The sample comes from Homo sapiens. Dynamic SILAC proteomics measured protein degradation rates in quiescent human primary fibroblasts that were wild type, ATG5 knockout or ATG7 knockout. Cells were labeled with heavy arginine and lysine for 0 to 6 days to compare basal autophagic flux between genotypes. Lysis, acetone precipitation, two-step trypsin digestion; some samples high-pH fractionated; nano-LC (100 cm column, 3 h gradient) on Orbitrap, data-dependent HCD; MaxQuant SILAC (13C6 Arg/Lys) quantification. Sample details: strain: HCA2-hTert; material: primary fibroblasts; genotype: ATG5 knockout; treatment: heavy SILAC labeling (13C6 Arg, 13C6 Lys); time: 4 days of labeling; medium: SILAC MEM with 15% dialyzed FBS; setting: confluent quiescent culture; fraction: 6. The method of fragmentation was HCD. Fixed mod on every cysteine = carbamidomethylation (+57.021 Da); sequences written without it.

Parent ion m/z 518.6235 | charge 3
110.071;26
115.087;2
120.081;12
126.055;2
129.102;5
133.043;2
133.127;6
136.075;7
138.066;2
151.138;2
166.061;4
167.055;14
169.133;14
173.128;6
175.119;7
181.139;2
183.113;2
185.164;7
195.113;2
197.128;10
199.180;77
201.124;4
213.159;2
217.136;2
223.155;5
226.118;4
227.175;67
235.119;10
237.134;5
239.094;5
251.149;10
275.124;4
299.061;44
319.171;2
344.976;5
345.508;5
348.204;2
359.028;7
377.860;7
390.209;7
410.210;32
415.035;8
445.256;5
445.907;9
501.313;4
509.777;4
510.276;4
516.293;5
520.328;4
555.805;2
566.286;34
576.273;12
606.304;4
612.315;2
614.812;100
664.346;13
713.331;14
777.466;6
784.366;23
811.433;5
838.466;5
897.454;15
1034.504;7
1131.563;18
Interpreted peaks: 175.12 y1 +R, 390.21 y4 +SGA, 576.27 y6 +GE, 713.33 y7 +H, 784.37 y8 +A, 897.45 y9 +L, 1034.50 y10 +H, 1131.56 y11 +P, 566.29 y11++, 614.81 y12++ +P, 410.21 y12+++, 664.35 y13++ +V, 227.18 b2 +LI, 606.30 y12-NH3++, 199.18 a2, 169.13 int VP-CO, 185.16 int IV-CO, 195.11 int PP, 197.13 int VP, 213.16 int IV, 223.16 int HL-CO, 235.12 int PH, 251.15 int HL, 348.20 int PHL, 445.26 int PPHL, 516.29 int PPHLA, 110.07 imm H
Candidate sequences:
1) LIVPPHLAHGESGAR, confident, 99%
Elemental formula: C69H112N22O19
Bond coverage: 10 of 14
Protein match: Peptidyl-prolyl cis-trans isomerase FKBP10 (FKBP10, Q96AY3)
Species: Homo sapiens
Measured neutral mass: 1552.849 Da
Stretches of unproven order: G10-E11, S12-A14